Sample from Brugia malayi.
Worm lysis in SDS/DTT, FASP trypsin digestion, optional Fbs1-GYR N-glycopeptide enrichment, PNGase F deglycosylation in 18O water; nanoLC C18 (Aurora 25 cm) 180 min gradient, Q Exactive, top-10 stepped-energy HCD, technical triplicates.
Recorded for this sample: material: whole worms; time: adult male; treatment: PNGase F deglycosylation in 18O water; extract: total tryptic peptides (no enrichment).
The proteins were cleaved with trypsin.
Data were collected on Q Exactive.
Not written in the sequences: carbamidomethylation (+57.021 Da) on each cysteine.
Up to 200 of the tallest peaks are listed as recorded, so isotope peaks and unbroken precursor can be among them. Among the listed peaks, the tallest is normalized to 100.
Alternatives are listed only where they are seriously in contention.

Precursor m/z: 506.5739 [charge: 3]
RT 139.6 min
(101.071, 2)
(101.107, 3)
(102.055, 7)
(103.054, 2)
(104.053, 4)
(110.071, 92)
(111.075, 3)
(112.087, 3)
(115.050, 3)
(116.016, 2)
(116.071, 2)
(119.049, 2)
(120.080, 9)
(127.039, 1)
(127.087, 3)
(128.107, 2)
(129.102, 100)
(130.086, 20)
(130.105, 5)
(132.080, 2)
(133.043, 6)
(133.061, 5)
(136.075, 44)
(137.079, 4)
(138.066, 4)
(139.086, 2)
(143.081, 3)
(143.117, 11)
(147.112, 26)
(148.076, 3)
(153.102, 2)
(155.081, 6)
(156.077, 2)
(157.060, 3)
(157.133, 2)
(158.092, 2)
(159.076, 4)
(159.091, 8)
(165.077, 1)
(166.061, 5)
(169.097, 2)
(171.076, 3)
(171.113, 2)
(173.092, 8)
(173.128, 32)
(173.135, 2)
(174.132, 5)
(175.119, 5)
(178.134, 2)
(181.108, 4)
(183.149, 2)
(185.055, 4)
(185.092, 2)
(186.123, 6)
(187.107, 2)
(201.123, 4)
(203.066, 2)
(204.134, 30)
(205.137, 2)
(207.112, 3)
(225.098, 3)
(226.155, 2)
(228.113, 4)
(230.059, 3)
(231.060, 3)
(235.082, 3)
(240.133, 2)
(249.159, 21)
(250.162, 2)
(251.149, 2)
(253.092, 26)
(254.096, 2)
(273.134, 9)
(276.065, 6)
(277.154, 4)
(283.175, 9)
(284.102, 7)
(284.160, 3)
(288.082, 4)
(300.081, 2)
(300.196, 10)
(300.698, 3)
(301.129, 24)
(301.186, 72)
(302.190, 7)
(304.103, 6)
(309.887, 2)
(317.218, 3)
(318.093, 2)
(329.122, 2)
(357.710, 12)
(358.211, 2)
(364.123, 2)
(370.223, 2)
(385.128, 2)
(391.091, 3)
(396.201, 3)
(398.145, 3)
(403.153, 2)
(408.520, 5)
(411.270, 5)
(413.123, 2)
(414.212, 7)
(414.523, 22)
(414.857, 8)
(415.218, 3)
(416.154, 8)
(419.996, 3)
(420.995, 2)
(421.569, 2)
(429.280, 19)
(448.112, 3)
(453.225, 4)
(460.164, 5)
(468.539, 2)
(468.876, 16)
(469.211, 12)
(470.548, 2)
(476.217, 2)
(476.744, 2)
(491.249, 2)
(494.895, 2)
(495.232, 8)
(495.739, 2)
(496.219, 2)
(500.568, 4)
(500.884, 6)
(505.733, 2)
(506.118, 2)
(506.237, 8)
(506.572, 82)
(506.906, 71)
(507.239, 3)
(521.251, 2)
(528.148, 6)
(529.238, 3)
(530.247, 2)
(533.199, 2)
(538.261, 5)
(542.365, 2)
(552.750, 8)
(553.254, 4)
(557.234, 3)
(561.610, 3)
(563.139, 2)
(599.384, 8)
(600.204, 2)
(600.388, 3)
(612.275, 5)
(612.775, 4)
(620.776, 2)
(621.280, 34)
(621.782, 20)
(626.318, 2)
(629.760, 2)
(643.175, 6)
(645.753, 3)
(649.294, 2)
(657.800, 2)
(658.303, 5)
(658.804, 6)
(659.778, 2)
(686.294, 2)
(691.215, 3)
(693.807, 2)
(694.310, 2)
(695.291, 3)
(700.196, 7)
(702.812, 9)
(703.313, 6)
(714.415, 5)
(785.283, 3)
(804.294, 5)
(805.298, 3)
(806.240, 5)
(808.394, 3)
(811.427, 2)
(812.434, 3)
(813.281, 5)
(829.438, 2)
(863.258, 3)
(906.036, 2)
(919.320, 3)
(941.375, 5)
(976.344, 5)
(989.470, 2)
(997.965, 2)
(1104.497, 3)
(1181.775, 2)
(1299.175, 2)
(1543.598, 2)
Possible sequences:
  IYHDCDDGIKPGK, near certain
Modifications: only the fixed ones
Formula: C65H100N18O22S
Mass error: +1.2 ppm
Explained intensity: 73%
Backbone bonds with an ion: 12 of 12
Protein: BMA-TTR-51 (bma-ttr-51, A0A0K0JFV0)
Order not shown by the fragments: none
Identified fragments: 101.11 (Imm-K); 110.07 (Imm-H); 111.08 (Imm-H isotope); 127.09 (PG-CO internal); 129.10 (y1-H2O+); 130.09 (y1-NH3+); 130.11 (y1-H2O+ isotope); 133.04 (Imm-C(cam)); 136.08 (Imm-Y); 137.08 (Imm-Y isotope); 143.12 (GI-CO internal); 147.11 (y1+); 155.08 (PG internal); 171.11 (GI internal); 186.12 (y2-H2O+); 187.11 (y2-NH3+); 203.07 (DD-CO internal); 204.13 (y2+); 205.14 (y2+ isotope); 225.10 (HD-CO internal); 226.16 (KP internal); 231.06 (DD internal); 249.16 (a2+); 250.16 (a2+ isotope); 253.09 (HD internal); 254.10 (HD internal isotope); 273.13 (YH-CO internal); 276.07 (DC internal); 277.15 (b2+); 283.18 (y3-H2O+); 284.16 (y3-NH3+); 288.08 (DDG internal); 300.20 (y6++); 300.70 (y6++ isotope); 301.13 (YH internal); 301.19 (y3+); 302.19 (y3+ isotope); 357.71 (y7++); 358.21 (y7++ isotope); 391.09 (DCD internal); 396.20 (b3-H2O+); 411.27 (y4-H2O+); 413.12 (HDC internal); 414.21 (b3+); 414.52 (y11+++); 414.86 (y11+++ isotope); 415.22 (b3+ isotope); 416.15 (YHD internal); 429.28 (y4+); 448.11 (CDDG internal); 460.16 (b7++); 468.88 (y12+++); 469.21 (y12+++ isotope); 500.57 (prec-H2O+++); 506.12 (DCDD internal); 506.57 (prec+++); 506.91 (prec+++ isotope); 507.24 (prec+++ 2nd isotope); 528.15 (HDCD internal); 529.24 (b4+); 542.37 (y5+); 552.75 (y10++); 553.25 (y10++ isotope); 599.38 (y6+); 600.39 (y6+ isotope); 612.28 (y11-H2O++); 612.78 (y11-H2O++ isotope); 621.28 (y11++); 621.78 (y11++ isotope); 686.29 (b12++); 693.81 (y12-H2O++); 694.31 (y12-H2O++ isotope); 702.81 (y12++); 703.31 (y12++ isotope); 714.42 (y7+); 804.29 (b6+); 805.30 (b6+ isotope); 811.43 (y8-H2O+); 829.44 (y8+); 919.32 (b7+); 976.34 (b8+); 989.47 (y9+); 1104.50 (y10+)